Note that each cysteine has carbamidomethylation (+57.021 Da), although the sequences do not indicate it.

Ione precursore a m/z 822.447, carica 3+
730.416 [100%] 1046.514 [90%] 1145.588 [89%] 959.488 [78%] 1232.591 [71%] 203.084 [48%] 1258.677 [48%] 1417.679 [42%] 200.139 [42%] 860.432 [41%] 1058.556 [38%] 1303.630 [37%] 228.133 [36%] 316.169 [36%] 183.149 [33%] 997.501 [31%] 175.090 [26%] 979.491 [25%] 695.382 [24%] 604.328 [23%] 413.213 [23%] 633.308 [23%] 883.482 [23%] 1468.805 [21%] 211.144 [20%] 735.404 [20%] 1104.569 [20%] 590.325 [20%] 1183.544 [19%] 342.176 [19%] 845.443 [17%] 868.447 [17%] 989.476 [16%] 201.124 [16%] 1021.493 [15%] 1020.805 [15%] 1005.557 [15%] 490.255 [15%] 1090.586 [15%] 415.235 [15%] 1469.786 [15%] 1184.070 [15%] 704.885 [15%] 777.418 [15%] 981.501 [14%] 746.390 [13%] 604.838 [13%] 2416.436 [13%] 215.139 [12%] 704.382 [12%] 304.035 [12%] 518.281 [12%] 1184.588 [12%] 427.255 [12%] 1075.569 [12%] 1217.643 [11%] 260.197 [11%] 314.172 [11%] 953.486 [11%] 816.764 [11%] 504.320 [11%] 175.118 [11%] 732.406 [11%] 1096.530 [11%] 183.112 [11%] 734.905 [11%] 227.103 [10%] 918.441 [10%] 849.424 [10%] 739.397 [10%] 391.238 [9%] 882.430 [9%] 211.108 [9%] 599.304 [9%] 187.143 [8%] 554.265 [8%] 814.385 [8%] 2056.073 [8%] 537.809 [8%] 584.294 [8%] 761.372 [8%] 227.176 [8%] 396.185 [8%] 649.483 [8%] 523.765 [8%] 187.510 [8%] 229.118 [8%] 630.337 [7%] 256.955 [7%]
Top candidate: MAIVDKHTTPILSVNDPELMLK [0.98]
Matched intensity: 47%
What each peak is: 175.09 [a2], 183.11 [int(LS-H2O)], 183.15 [int(PI-CO)], 201.12 [int(LS)], 203.08 [b2], 211.14 [int(PI)], 227.10 [int(PE)], 227.18 [int(IL)], 260.20 [y2], 316.17 [b3], 391.24 [y3], 415.24 [b4], 490.26 [b9-H2O(2+)], 504.32 [y4], 604.33 [b11(2+)], 695.38 [b13-H2O(2+)], 704.38 [b13(2+)], 704.89 [b13(2+)+i], 730.42 [y6], 734.91 [y13(2+)], 777.42 [b7-H2O], 816.76 [parent-NH3(3+)], 845.44 [y7], 868.45 [b16(2+)], 959.49 [y8], 979.49 [b9-H2O], 981.50 [b18(2+)], 997.50 [b9], 1058.56 [y9], 1075.57 [y19(2+)], 1145.59 [y10], 1258.68 [y11], 1468.81 [y13]

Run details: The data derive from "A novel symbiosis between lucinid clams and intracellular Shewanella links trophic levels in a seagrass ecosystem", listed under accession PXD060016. Sample conditions: organism: Loripes orbiculatus with symbionts (Candidatus Thiodiazotropha taylori, Shewanella sp.); material: gill tissue; setting: intertidal seagrass sediment. Proteolysis was carried out with trypsin. Instrument = Q Exactive HF; fragmentation = HCD.